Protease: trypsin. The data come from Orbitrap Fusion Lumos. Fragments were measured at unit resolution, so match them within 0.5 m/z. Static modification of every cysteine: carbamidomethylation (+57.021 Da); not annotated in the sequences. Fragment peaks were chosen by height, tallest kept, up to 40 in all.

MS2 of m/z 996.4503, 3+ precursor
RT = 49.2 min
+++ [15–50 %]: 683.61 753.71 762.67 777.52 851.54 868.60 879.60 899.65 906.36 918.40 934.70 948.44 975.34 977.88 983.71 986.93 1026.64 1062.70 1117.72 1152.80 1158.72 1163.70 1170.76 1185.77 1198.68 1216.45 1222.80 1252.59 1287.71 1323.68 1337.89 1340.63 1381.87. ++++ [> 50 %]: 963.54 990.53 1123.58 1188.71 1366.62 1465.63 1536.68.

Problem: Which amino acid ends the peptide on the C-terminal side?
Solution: R, that is, arginine.

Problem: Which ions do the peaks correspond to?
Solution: 777.52 (y6), 906.36 (y7), 963.54 (y8), 1123.58 (y9), 1252.59 (y10), 1366.62 (y11), 1465.63 (y12), 1536.68 (y13), 1158.72 (y20++), 1216.45 (y21++), 1381.87 (y24++), 899.65 (b9), 1062.70 (b10), 1163.70 (b11), 1323.68 (b12), 868.60 (b16++), 990.53 (parent-H2O+++)

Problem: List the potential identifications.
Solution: KPSPFDGGIYTCKAVNECGEAEIECR
Probability: 99%
Other candidates: n/a